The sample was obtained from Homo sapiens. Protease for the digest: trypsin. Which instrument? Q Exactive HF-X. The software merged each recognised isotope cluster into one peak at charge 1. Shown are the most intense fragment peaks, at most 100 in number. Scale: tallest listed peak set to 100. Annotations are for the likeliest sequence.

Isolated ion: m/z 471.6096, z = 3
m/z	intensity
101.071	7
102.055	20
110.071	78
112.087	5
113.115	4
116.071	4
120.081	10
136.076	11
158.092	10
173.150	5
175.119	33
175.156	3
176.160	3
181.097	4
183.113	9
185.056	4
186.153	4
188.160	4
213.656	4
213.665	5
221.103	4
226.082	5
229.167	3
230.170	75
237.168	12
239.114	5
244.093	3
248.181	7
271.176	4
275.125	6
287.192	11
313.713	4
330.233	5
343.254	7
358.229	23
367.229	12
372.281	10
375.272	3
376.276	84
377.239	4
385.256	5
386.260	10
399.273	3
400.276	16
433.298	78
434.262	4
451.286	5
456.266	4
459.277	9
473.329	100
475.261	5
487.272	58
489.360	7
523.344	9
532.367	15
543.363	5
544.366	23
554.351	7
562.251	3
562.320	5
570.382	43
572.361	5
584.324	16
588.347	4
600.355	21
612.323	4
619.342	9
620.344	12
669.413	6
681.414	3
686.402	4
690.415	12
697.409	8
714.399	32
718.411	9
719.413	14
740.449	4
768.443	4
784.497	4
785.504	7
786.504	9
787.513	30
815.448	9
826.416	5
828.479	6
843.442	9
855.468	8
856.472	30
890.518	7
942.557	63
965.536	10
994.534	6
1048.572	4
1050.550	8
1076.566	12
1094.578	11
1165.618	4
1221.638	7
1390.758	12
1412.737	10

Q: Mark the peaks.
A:
* 376.276 = y1 +K[+229.1629]
* 473.329 = y2 +P
* 237.168 = y2^2
* 570.382 = y3 +P
* 358.229 = b1 +[+229.1629]-Q
* 487.272 = b2 +E
* 600.355 = b3 +L
* 714.399 = b4 +N
* 843.442 = b5 +E
* 681.414 = y4-H2O
* 826.416 = b5-NH3
* 330.233 = a1
* 459.277 = a2
* 572.361 = a3
* 686.402 = a4
* 815.448 = a5
* 101.071 = imm Q
* 102.055 = imm E
* 230.170 = tag ion

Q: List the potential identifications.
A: [+229.1629]-QELNEPPK[+229.1629], probability 99%

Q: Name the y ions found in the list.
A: y1, y2 and y3.

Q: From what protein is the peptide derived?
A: PDZ and LIM domain protein 1 (PDLIM1, O00151), residues 204 to 211.

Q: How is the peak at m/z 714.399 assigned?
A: m/z 714.399 is b4: the first 4 residues (QELN), charge 1+.